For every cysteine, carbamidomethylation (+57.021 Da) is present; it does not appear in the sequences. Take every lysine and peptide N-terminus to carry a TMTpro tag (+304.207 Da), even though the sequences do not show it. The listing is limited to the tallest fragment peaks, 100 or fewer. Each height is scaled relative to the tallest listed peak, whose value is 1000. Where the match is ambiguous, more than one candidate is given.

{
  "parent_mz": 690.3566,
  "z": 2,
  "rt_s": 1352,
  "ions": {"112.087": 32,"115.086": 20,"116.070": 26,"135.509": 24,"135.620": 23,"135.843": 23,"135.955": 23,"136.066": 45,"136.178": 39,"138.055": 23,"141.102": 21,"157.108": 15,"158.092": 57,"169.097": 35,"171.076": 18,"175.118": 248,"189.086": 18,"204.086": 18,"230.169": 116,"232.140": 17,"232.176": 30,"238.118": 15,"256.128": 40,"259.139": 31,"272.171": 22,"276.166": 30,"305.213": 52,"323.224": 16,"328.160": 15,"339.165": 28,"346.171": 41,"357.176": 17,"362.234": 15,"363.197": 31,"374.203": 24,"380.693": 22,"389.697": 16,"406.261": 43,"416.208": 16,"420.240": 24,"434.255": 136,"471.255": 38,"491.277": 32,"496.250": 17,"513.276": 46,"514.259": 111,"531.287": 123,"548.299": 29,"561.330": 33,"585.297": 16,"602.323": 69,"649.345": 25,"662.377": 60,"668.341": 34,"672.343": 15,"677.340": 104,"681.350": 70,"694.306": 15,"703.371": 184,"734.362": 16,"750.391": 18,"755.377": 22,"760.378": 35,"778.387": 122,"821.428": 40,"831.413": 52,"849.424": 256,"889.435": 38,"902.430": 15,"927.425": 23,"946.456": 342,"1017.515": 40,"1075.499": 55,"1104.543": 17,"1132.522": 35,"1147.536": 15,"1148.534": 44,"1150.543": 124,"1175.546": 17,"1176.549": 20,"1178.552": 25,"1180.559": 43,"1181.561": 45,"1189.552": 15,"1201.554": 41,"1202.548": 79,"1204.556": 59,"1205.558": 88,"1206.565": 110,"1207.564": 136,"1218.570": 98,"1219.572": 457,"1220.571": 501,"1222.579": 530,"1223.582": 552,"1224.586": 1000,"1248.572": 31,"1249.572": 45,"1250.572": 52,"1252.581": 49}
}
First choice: EGGQ(deam)TAPASTR
Assignment confidence: very strong
Elemental formula: C50[13C]7H95N15[15N]2O22; Calculated monoisotopic mass: 1378.7013 Da; Mass error: -1.9 ppm; Explained intensity: 33%; Neutral mass: 1378.699 Da; Residues whose order the peaks leave open: P7-A8
Matched peaks:
112.087 → imm. R-17
157.108 → y1-18
158.092 → y1-17
175.118 → y1
238.118 → int. PAS-18
256.128 → int. PAS
259.139 → y2-17
276.166 → y2
305.213 → whole tag
346.171 → y3-17
357.176 → int. PAST
363.197 → y3
406.261 → a1
434.255 → b1
491.277 → b2
513.276 → y5-18
514.259 → y5-17
531.287 → y5
548.299 → b3
585.297 → y6-17
602.323 → y6
649.345 → a4
677.340 → b4
681.350 → precursor-18(2+)
703.371 → y7
750.391 → a5
760.378 → b5-18
778.387 → b5
821.428 → a6
831.413 → b6-18
849.424 → b6
889.435 → y9
946.456 → y10
1017.515 → b8
1104.543 → b9

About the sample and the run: Sample from Homo sapiens. Digest: trypsin. Instrument used: Orbitrap Exploris 480. Fragmentation used: HCD.